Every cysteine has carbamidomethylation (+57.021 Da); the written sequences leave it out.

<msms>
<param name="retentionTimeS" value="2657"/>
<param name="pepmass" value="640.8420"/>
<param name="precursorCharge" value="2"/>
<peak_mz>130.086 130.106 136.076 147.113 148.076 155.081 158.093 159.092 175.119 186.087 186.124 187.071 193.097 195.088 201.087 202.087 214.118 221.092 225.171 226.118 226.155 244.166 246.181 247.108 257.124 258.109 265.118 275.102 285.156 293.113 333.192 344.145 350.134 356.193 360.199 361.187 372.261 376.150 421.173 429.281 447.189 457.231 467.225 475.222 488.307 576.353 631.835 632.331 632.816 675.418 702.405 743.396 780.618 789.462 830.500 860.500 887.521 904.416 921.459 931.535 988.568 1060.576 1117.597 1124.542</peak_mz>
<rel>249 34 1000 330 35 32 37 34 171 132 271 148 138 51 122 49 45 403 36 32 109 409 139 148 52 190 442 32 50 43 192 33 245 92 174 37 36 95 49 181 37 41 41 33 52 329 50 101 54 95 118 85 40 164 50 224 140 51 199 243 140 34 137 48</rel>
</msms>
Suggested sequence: EYTGKVDELVK (confidence 99%)
Calculated monoisotopic mass: 1279.6660 Da
Mass error: +2.7 ppm
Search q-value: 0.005
Order not shown by the fragments: E1-Y2, V6-D7, E8-L9
Assigned peaks:
130.086	y1-NH3
136.076	immonium Y
147.113	y1
246.181	y2
265.118	a2
275.102	b2-H2O
293.113	b2
344.145	int(VDE)
376.150	b3-H2O
457.231	int(VDEL)
488.307	y4
631.835	precursor-H2O²⁺
632.331	precursor-NH3²⁺
702.405	y6
830.500	y7
887.521	y8
988.568	y9

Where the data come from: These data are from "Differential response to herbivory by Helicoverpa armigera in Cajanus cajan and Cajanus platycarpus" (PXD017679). Origin (species): Cajanus cajan. Sample conditions: material: leaf. Cleaved with trypsin. The spectra were recorded on Q Exactive HF.